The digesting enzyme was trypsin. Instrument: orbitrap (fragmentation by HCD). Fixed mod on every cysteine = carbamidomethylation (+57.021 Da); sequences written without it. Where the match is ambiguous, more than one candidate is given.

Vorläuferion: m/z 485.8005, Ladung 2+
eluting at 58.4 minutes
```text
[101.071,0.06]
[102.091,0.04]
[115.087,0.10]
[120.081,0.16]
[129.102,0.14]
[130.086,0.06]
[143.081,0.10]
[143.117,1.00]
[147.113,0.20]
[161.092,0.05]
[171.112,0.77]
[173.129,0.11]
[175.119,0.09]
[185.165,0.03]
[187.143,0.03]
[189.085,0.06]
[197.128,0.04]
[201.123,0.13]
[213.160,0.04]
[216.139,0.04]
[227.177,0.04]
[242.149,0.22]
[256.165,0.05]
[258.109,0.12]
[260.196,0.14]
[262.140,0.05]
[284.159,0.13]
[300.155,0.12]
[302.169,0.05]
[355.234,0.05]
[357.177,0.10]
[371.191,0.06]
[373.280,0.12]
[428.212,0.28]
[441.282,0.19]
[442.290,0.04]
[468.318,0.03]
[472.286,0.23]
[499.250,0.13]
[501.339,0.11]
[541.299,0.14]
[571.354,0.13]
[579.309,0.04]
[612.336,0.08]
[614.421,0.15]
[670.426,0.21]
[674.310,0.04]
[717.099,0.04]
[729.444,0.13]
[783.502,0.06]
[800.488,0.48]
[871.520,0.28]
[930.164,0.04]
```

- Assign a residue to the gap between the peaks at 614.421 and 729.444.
  gap=115.023; residue=aspartate (D); residue mass=115.027

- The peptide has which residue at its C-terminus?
  K (lysine).

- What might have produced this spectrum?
  VAADLQILK (very strong, 99%)

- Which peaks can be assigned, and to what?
  101.071 -> Imm-Q | 115.087 -> internal-AA-CO | 129.102 -> y1-H2O+ | 130.086 -> y1-NH3+ | 143.081 -> internal-AA | 143.117 -> a2+ | 147.113 -> y1+ | 171.112 -> b2+ | 242.149 -> b3+ | 258.109 -> internal-AAD | 260.196 -> y2+ | 300.155 -> internal-ADL | 355.234 -> internal-LQI | 357.177 -> b4+ | 371.191 -> internal-AADL | 373.280 -> y3+ | 428.212 -> internal-ADLQ | 468.318 -> internal-LQIL | 501.339 -> y4+ | 614.421 -> y5+ | 729.444 -> y6+ | 800.488 -> y7+ | 871.520 -> y8+

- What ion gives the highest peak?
  The peak at m/z 143.117 is assigned to a2+, which represents the first 2 residues (VA), charge 1+, minus CO.